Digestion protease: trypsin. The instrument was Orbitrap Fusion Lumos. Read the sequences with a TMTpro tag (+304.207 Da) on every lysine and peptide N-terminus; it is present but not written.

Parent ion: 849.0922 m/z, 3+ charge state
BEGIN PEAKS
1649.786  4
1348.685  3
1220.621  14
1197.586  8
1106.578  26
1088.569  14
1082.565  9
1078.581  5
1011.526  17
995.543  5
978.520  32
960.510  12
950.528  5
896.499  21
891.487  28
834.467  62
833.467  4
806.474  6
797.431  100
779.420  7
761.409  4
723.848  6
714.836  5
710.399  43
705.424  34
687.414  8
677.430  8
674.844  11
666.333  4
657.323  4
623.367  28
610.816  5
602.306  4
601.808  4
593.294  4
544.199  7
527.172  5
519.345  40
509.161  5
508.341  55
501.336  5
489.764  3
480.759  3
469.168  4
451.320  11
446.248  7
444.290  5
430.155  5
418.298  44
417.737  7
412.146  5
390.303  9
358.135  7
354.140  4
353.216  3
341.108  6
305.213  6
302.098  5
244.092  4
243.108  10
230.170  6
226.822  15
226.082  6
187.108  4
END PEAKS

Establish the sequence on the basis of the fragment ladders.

At charge 3+, a precursor m/z of 849.0922 gives a neutral mass of 2544.255 Da.

y series | from C-terminus | start H2O + H+ (19.018):
y1 451.320: +432.302 = K(+304.21)
y2 508.341: +57.021 = G
y3 623.367: +115.026 = D
y4 710.399: +87.032 = S
y5 797.431: +87.032 = S
y6 896.499: +99.068 = V
y7 1011.526: +115.027 = D
y8 1082.565: +71.039 = A
y9 1197.586: +115.021 = D
From: last y ion; to: whole peptide (MH+); difference: 1347.68 = a stretch that the mass alone does not identify

b series read N-terminus first; origin at a proton (1.007):
b1 418.298: +417.291 = L/I with the terminal +304.21
b2 519.345: +101.047 = T
b3 705.424: +186.079 = W
b4 834.467: +129.043 = E
b5 891.487: +57.020 = G
b6 978.520: +87.033 = S
b7 1106.578: +128.058 = Q
b8 1220.621: +114.043 = N
b9 1348.685: +128.064 = Q

Matched peptide: ITWEGSQNQDADVSSDGK. Calculated mass: 2544.259 Da. Telling L from I takes more than these masses.

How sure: 99%
Marked peaks: int. VS 187.108, int. QN 243.108, int. QD 244.092, int. DAD 302.098, tag ion 305.213, int. NQD 358.135, a1 390.303, b1 418.298, int. QDAD 430.155, y1 451.320, b2-H2O 501.336, y2 508.341, b2 519.345, y3 623.367, a3 677.430, b3-H2O 687.414, b3 705.424, y4 710.399, y5-H2O 779.420, y5 797.431, a4 806.474, b4 834.467, b5 891.487, y6 896.499, a6 950.528, b6-H2O 960.510, b6 978.520, y7 1011.526, a7 1078.581, y8 1082.565, b7-H2O 1088.569, b7 1106.578, y9 1197.586, b8 1220.621, b9 1348.685